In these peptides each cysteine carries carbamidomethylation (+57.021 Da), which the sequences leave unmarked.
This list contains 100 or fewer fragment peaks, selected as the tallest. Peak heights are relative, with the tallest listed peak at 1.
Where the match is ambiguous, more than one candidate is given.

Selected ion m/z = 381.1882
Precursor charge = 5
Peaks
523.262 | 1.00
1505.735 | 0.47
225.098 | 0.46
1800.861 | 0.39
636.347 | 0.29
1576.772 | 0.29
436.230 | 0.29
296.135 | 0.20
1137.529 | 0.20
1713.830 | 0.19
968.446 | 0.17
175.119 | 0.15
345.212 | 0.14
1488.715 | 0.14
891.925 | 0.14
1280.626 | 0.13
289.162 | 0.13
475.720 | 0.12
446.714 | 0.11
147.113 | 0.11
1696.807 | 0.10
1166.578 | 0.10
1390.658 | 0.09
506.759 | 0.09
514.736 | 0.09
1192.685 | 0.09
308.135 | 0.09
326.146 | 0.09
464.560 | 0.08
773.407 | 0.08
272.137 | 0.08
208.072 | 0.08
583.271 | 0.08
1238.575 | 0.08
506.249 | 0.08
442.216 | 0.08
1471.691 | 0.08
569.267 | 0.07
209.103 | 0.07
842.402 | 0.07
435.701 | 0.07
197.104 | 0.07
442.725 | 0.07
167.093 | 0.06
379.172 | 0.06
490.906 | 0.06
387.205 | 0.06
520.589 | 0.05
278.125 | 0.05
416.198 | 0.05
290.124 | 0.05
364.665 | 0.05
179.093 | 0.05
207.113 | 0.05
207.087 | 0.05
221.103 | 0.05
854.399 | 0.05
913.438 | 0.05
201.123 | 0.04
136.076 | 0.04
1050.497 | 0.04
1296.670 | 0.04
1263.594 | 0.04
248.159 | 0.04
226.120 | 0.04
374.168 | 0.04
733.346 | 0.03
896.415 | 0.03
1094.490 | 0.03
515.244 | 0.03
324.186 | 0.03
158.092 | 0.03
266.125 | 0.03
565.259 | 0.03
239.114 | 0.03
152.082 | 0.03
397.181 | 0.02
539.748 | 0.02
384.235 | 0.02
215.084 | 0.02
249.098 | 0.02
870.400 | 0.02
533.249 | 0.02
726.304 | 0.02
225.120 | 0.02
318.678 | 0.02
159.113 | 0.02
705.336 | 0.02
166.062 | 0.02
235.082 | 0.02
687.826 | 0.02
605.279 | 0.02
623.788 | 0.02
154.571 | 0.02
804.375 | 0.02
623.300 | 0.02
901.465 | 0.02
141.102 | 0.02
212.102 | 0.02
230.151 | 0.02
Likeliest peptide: TSHAPQNHQQHLSFNR
Probability: 0.99
Next best: nothing close
Mods: none
Molecular formula: C80H120N30O25
Calculated mass: 1900.9041 Da
Explained intensity: 62%
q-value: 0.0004
Measured neutral mass: 1900.905 Da
Order not fixed by the main ion series: P5-Q6, H8-Q9
Fragment assignments: 523.262 y4, 1505.735 y12, 225.098 int(SH), 1800.861 y15, 636.347 y5, 1576.772 y13, 436.230 y3, 296.135 int(SHA), 1713.830 y14, 175.119 y1, 1488.715 y12-17, 891.925 y15-18^2, 1280.626 y10, 289.162 y2, 1696.807 y14-17, 1166.578 y9, 308.135 b3-18, 326.146 b3, 773.407 y6, 272.137 y2-17, 209.103 int(HA), 197.104 int(SH-28), 442.725 y7-17^2, 379.172 b4-18, 387.205 y6^2, 278.125 int(SHA-18), 207.087 int(SH-18), 201.123 int(LS), 1263.594 y10-17, 226.120 int(PQ), 158.092 y1-17, 266.125 int(HQ), 565.259 b10^2, 397.181 b4, 318.678 y5^2, 605.279 int(PQNHQ), 154.571 b3-18^2, 901.465 y7

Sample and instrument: Species of origin: Nematostella vectensis. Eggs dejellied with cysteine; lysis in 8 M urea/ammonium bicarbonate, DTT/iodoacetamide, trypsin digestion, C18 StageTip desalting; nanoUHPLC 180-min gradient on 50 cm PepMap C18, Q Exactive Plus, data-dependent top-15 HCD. The digesting enzyme was trypsin. The software merged each recognised isotope cluster into one peak at charge 1.